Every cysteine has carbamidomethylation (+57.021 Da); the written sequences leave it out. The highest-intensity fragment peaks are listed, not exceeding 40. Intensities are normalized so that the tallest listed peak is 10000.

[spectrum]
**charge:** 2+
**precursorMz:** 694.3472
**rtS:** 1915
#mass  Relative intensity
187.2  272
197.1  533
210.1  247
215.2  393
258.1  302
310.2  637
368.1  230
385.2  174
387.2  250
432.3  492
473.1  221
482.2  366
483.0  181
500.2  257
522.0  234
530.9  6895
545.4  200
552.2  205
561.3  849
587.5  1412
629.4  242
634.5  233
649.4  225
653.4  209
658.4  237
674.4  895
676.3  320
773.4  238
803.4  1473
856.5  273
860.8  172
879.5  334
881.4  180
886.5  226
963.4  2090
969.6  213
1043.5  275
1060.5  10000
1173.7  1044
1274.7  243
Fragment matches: 1060.5 is y9, 530.9 is y9++, 963.4 is y8, 803.4 is y7, 587.5 is y10++, 1173.7 is y10, 674.4 is y6, 561.3 is y5, 310.2 is b3-H2O, 197.1 is b2-H2O, 432.3 is y4, 215.2 is b2, 482.2 is y8++, 1043.5 is y9-NH3, 187.2 is a2, 1274.7 is y11
Suggested sequence: LTLPCEIEGAER
Confidence: very high
Elemental formula: C58H98N16O21S
Error: -1.1 ppm
Intensity explained: 83%
Cleavages seen: 8 of 11
Neutral mass: 1386.680 Da
Residues whose order the peaks leave open: G9-R12

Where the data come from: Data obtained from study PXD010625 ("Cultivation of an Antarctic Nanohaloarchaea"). The sample: run type: fraction series; organism: Candidatus Nanohaloarchaeum antarcticus with Halorubrum lacusprofundi (enrichment co-culture); material: cells (whole cell protein extract); extract: SDS-PAGE gel slice, in-gel trypsin digest; fraction: gel slice 175-315 kDa. Digestion was done with trypsin. Note that the instrument was Orbitrap Fusion Lumos. Fragments were measured at unit resolution, so match them within 0.5 m/z.